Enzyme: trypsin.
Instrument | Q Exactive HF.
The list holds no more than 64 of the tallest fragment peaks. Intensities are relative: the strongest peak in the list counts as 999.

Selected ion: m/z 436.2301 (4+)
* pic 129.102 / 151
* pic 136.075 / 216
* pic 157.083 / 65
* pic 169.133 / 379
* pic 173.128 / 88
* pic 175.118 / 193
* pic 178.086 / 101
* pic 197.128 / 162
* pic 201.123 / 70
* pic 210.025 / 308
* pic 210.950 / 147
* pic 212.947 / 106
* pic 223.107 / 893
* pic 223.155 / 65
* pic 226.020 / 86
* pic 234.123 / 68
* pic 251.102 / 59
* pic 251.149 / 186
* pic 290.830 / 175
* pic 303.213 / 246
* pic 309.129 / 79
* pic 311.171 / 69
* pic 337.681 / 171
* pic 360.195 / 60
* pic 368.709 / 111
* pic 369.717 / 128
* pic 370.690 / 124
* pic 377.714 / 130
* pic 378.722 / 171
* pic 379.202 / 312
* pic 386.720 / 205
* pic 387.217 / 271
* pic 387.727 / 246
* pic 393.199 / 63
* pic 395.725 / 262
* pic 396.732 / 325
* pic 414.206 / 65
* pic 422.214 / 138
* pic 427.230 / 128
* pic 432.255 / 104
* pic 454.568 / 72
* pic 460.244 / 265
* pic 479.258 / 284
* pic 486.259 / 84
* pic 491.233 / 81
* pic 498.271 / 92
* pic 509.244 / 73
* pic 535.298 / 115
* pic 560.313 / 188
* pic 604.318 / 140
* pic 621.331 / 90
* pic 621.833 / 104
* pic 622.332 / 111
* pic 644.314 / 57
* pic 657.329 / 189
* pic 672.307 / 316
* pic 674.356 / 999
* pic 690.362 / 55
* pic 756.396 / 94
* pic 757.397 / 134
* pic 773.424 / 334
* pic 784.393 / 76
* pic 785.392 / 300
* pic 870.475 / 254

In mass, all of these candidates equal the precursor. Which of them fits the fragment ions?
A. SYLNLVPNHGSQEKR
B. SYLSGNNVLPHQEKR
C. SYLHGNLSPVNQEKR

C: SYLHGNLSPVNQEKR. Matched b and y ions per candidate: 7 for A, 7 for B and 18 for C.

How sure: firm
Explained peaks:
136.075 → Imm-Y
169.133 → int(PV-CO)
173.128 → int(LS-CO)
175.118 → y1
197.128 → int(PV)
201.123 → int(LS)
223.107 → a2
223.155 → int(LH-CO)
251.102 → b2
251.149 → int(LH)
290.830 → y7+++
303.213 → y2
309.129 → int(HGN)
311.171 → int(PVN)
337.681 → y5++
387.217 → y6++
393.199 → b7++
422.214 → int(LHGN)
427.230 → y7-NH3++
432.255 → y3
460.244 → y12+++
479.258 → y8++
560.313 → y4
621.331 → y11++
621.833 → y11++ isotope
622.332 → y11++ 2nd isotope
644.314 → a6
657.329 → y5-NH3
672.307 → b6
674.356 → y5
756.396 → y6-NH3
757.397 → a7
773.424 → y6
784.393 → b14++
785.392 → b7
870.475 → y7